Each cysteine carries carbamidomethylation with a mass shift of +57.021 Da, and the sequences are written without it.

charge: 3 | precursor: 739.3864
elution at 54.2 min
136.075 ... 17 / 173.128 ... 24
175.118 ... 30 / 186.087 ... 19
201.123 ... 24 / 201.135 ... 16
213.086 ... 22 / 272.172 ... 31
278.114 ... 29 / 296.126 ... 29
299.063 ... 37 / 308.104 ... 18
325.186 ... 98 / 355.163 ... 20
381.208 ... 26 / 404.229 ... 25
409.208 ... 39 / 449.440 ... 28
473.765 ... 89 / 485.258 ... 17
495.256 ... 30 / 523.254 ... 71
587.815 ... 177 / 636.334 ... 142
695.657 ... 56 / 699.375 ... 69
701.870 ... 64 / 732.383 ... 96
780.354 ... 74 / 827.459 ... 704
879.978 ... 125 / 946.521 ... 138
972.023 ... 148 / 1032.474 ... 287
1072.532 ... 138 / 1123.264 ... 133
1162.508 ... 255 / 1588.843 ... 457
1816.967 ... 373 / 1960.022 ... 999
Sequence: AGQGSGGISVLDLDQGGLYRPR [probable, 90%]
Mods: none | Formula: C94H154N30O32 | Precursor mass error: +1.3 ppm | Explained intensity: 45%
Assignments: 136.075 = imm(Y), 173.128 = internal-IS-CO, 175.118 = y1, 186.087 = internal-GQ, 201.123 = internal-IS, 272.172 = y2, 473.765 = y8 2+, 587.815 = y10 2+, 636.334 = y11-H2O 2+, 701.870 = y12 2+, 879.978 = y16 2+, 946.521 = y8, 1588.843 = y14, 1960.022 = y19

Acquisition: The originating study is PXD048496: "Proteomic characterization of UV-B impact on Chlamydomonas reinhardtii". The sample was prepared from Chlamydomonas reinhardtii. Protease: trypsin. MS/MS acquired on Q Exactive HF.